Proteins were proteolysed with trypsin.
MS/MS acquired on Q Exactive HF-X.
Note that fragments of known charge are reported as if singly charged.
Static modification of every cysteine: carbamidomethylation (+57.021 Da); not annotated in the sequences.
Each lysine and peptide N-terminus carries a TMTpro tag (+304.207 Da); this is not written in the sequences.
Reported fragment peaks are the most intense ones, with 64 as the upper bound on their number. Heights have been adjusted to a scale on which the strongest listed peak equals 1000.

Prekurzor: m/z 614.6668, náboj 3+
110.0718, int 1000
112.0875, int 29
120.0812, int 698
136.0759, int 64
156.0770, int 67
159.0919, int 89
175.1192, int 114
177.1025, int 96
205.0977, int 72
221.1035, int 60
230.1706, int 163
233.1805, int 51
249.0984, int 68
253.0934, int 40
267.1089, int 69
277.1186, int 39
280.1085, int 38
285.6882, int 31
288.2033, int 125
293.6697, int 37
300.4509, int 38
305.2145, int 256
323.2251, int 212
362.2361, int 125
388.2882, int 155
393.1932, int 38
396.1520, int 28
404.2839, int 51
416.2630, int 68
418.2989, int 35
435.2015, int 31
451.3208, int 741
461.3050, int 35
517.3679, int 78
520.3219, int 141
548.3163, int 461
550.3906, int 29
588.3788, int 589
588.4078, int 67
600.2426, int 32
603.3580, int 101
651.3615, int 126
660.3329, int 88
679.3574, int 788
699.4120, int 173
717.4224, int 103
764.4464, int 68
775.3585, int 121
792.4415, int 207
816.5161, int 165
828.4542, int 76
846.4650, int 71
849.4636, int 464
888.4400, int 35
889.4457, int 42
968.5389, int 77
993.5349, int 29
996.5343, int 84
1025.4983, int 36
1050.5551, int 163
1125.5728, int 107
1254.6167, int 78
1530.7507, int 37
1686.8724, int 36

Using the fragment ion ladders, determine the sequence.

From precursor m/z 614.6668 and charge 3+, the neutral mass comes to 1840.979 Da.

Take water plus a proton (19.018) as the start and read the y series from the C-terminus:
y1 451.3208: +432.3030 = K(+304.21)
y2 588.3788: +137.0580 = H
y3 717.4224: +129.0436 = E
y4 846.4650: +129.0426 = E
y5 993.5349: +147.0699 = F
y6 1050.5551: +57.0202 = G
Final y -> MH+: 791.43 = a gap (residues unknown)

b-ion series, N-terminus onward, starting at 1.007 (a proton):
b1 362.2361: +361.2288 = G with the terminal +304.21
b2 548.3163: +186.0802 = W
b3 679.3574: +131.0411 = M
b4 792.4415: +113.0841 = L/I
b5 849.4636: +57.0221 = G
b6 996.5343: +147.0707 = F
b7 1125.5728: +129.0385 = E
b8 1254.6167: +129.0439 = E
Step from the last b ion to MH+ less water: 569.36 = a gap that may be H + K(+304.21) (this step gives no order)

GWMIGFEEHK, calculated mass 1840.979 Da, is the peptide that was matched. These steps cannot tell L from I.

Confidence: 99%
What each peak is:
110.07 → imm. H
120.08 → imm. F
159.09 → imm. W
177.10 → int(GF-CO)
205.10 → int(GF)
249.10 → int(EH-H2O)
267.11 → int(EH)
277.12 → int(FE)
305.21 → whole tag
362.24 → b1
396.15 → int(EEH)
451.32 → y1
520.32 → a2
548.32 → b2
588.38 → y2
651.36 → a3
679.36 → b3
699.41 → y3-H2O
717.42 → y3
764.45 → a4
792.44 → b4
828.45 → y4-H2O
846.47 → y4
849.46 → b5
968.54 → a6
993.53 → y5
996.53 → b6
1050.56 → y6
1125.57 → b7
1254.62 → b8